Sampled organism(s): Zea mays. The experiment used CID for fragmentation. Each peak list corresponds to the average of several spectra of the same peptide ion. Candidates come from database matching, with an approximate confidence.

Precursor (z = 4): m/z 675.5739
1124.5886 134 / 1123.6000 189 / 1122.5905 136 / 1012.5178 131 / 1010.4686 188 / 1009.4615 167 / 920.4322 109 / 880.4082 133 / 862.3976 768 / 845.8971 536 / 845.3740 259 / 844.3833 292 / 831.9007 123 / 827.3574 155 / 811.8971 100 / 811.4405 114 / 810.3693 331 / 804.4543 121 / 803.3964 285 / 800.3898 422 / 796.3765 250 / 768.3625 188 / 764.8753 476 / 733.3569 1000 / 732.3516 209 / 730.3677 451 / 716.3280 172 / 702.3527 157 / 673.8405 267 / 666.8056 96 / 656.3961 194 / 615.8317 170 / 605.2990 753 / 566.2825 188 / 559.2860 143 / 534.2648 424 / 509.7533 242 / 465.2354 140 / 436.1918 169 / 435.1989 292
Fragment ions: 435.1989 y3 +MER | 534.2648 y4 +V | 605.2990 y5 +A | 733.3569 y6 +Q | 862.3976 y7 +E | 1009.4615 y8 +F | 465.2354 b4 | 566.2825 b5 +T | 768.3625 b7 +MA | 509.7533 b9++ +LH | 559.2860 b10++ +V | 615.8317 b11++ +L | 730.3677 b14++ +DGG | 810.3693 b15++ +C(+57.02) | 845.8971 b16++ +A | 716.3280 y6-NH3 | 844.3833 y7-H2O | 845.3740 y7-NH3 | 1010.4686 y8 M+1
Possible sequences: {"HVIDTMALHVLDGGC(+57.02)AFEQAVMER": "99%"}
Modifications: carbamidomethylation on C15
Elemental formula: C115H183N33O36S3
Calculated monoisotopic mass: 2698.2666 Da
Residues the ladder does not order: H1-D4, M6-A7, L8-H9, D12-G14, M22-R24